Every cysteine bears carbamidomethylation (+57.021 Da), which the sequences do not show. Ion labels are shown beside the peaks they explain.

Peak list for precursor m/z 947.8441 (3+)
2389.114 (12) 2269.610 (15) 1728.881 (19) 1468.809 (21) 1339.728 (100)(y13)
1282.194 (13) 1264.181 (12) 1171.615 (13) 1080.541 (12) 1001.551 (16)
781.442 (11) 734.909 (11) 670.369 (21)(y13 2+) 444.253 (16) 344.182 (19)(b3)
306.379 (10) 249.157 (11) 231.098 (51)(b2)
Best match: TEIAGPGFINIFLEPAFLASHVDAALK
Chance of being right: 0.60
Observed mass: 2840.510 Da

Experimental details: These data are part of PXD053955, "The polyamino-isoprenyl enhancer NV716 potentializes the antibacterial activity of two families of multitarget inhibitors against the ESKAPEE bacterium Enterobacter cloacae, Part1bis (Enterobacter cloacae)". The sample was obtained from Enterobacter cloacae. Experimental condition: strain: ATCC 23355; material: cell lysate; extract: streptavidin enrichment of click-labelled proteins. Protease used: trypsin. The instrument used was Q Exactive Plus. Fragment m/z values are singly charged equivalents where a charge could be assigned, and as recorded otherwise.